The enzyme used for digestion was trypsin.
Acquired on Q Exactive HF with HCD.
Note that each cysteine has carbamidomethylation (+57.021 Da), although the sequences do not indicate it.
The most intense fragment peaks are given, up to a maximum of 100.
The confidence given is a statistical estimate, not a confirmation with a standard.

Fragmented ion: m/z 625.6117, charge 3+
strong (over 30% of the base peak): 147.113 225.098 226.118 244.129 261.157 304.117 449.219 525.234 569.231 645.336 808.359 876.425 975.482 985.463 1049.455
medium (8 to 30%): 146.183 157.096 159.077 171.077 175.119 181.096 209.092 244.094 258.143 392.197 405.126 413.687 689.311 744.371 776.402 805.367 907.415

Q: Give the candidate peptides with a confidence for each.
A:
#1 HSQTDKEPM(ox)CPVGMNK	99%

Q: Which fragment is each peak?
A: b2 at 225.098 | y6 at 645.336 | y1 at 147.113 | y2 at 261.157 | y4 at 449.219 | y9^2 at 525.234 | y2-17 at 244.129 | y9 at 1049.455 | b7-18 at 808.359 | b5 at 569.231 | y9-64 at 985.463 | y7 at 805.367 | b7^2 at 413.687 | PM(ox)C internal at 405.126 | VG internal at 157.096 | y3 at 392.197 | KE internal at 258.143

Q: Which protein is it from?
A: Collagen type IV alpha 2 chain (COL4A2, F1N7Q7), residues 1493 to 1508.

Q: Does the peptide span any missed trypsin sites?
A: The peptide has 1, after K6.

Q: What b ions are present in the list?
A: b2, b5 and b7.